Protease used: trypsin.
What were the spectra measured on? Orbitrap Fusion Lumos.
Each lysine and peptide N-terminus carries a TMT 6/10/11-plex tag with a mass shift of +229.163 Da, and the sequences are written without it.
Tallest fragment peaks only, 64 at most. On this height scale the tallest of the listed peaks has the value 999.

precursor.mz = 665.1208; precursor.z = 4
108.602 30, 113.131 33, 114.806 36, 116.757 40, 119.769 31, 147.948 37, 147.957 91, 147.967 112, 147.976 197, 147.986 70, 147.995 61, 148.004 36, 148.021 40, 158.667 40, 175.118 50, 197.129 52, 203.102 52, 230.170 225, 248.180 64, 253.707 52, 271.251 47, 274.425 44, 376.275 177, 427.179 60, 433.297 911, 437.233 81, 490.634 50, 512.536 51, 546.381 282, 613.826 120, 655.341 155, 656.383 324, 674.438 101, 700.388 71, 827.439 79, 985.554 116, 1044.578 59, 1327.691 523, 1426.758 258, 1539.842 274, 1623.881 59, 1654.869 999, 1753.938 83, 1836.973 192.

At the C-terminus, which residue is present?
Lysine [K].

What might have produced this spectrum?
HEDKEETVIDVTEQLGK
Est. probability: 0.99

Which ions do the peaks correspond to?
- 230.170: intact tag
- 376.275: y(1)
- 433.297: y(2)
- 546.381: y(3)
- 613.826: b(6)^2
- 655.341: b(7)-H2O^2
- 674.438: y(4)
- 1327.691: b(7)
- 1426.758: b(8)
- 1539.842: b(9)
- 1654.869: b(10)
- 1753.938: b(11)
- 1836.973: b(12)-H2O